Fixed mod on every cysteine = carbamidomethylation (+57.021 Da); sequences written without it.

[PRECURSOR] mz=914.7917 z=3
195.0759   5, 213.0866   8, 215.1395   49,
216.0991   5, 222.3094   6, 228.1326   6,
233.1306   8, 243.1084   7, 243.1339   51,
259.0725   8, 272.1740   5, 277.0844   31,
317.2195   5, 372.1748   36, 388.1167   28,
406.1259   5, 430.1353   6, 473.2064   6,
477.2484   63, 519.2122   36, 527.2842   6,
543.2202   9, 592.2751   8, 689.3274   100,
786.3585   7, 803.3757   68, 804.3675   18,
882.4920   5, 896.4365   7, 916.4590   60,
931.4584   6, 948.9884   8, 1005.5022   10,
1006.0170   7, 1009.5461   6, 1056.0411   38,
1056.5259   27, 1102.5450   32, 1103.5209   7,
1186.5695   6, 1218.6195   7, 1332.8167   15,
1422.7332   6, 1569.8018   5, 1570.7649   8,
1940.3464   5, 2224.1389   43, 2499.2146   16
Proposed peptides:
#1 IEEM(ox)ITNGLRPEQLWINPDCGLK, almost certain, 99%
Formula: C119H192N32O38S2 | Calculated mass: 2741.3517 Da | Precursor mass error: +0.6 ppm | Cleavages seen: 13 of 22 | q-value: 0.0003 | Stretches of unproven order: I1-E2, N7-R10, P11-L14, G21-K23
Peak assignments:
y6	689.3274
y7	803.3757
y4	477.2484
y8	916.4590
b2	243.1339
a2	215.1395
y19	2224.1389
y18++	1056.0411
b3	372.1748
b4	519.2122
y9	1102.5450
EM(ox) internal	277.0844
EEM(ox)-H2O internal	388.1167
y17++	1005.5022
PDCGL internal	543.2202
EM(ox)-H2O internal	259.0725
y5	592.2751
PD internal	213.0866
y7-NH3	786.3585
IN internal	228.1326
y13	1569.8018
y3	317.2195
TN internal	216.0991
EEM(ox) internal	406.1259

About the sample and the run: Species of origin: Verticillium dahliae JR2. Recorded for this sample: strain: JR2; material: mycelium; medium: potato dextrose medium; time: 72 h growth; extract: GFP-Trap affinity pull-down. Protein cleavage by trypsin. The measurements were made on Q Exactive HF. The software merged each recognised isotope cluster into one peak at charge 1.